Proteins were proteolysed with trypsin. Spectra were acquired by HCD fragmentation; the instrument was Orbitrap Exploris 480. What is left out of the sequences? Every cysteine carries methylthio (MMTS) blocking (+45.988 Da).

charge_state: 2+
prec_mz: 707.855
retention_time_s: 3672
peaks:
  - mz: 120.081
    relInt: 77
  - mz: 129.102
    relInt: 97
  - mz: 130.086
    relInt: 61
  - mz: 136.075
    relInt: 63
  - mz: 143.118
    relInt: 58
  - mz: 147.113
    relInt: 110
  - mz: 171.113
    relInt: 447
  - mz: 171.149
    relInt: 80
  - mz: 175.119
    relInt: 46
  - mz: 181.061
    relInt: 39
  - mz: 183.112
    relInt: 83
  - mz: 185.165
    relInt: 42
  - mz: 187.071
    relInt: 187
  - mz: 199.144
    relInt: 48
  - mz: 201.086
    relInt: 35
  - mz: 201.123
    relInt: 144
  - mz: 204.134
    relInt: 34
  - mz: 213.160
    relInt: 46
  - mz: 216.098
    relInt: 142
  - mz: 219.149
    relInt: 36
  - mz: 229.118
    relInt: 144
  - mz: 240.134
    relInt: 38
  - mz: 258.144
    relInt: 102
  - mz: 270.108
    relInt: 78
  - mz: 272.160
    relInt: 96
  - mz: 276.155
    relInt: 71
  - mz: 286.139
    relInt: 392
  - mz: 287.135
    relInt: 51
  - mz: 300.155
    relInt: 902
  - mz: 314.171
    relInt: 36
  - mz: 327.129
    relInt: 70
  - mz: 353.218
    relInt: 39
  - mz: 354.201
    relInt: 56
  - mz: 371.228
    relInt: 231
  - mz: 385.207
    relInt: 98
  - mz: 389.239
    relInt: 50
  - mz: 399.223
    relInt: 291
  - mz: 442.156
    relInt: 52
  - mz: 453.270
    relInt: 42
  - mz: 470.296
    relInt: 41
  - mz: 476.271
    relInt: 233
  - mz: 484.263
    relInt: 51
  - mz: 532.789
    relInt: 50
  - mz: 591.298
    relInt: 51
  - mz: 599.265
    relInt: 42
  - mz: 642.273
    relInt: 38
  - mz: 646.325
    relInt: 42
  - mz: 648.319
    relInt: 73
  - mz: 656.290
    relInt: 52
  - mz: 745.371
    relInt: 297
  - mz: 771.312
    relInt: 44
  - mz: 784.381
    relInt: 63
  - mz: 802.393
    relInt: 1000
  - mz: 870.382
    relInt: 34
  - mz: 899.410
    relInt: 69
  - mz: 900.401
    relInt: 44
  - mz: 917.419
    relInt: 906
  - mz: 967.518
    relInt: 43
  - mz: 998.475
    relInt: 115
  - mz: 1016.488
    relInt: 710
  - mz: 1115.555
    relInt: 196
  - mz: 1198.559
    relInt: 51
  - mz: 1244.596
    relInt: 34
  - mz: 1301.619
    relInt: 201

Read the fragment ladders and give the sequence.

The precursor appears at m/z 707.855 with charge 2+; its neutral mass is 1413.695 Da.

y ions, from the C-terminus, starting at water plus a proton (19.018):
y1 147.113: +128.095 = K
y2 276.155: +129.042 = E
y3 389.239: +113.084 = L/I
y4 476.271: +87.032 = S
y5 591.298: +115.027 = D
y6 648.319: +57.021 = G
y7 745.371: +97.052 = P
y8 802.393: +57.022 = G
y9 917.419: +115.026 = D
y10 1016.488: +99.069 = V
y11 1115.555: +99.067 = V
y12 1244.596: +129.041 = E
y13 1301.619: +57.023 = G
Going from the last y ion to the whole peptide (MH+): 113.08 = L/I

b series (read from the N-terminus; start 1.007, a proton):
b2 171.113: +170.106 = a gap, perhaps A + V, or G + L/I
b3 300.155: +129.042 = E
b4 399.223: +99.068 = V

Sequence matched: IGEVVDGPGDSLEK (theoretical mass 1413.699 Da). The mass differences alone cannot distinguish L from I.

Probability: 0.99
Marked peaks:
| m/z | ion |
|---|---|
| 802.393 | y8 |
| 917.419 | y9 |
| 300.155 | b3 |
| 1016.488 | y10 |
| 171.113 | b2 |
| 286.139 | GEV internal |
| 745.371 | y7 |
| 399.223 | b4 |
| 476.271 | y4 |
| 371.228 | y3-H2O |
| 1301.619 | y13 |
| 1115.555 | y11 |
| 187.071 | GE internal |
| 201.123 | SL internal |
| 229.118 | EV internal |
| 998.475 | y10-H2O |
| 147.113 | y1 |
| 258.144 | y2-H2O |
| 385.207 | GEVV internal |
| 129.102 | y1-H2O |
| 272.160 | a3 |
| 183.112 | SL-H2O internal |
| 171.149 | VV-CO internal |
| 270.108 | DGP internal |
| 648.319 | y6 |
| 276.155 | y2 |
| 327.129 | DGPG internal |
| 899.410 | y9-H2O |
| 784.381 | y8-H2O |
| 130.086 | y1-NH3 |
| 143.118 | a2 |
| 591.298 | y5 |
| 389.239 | y3 |
| 199.144 | VV internal |
| 900.401 | y9-NH3 |
| 599.265 | PGDSLE internal |
| 314.171 | VVD internal |
| 1244.596 | y12 |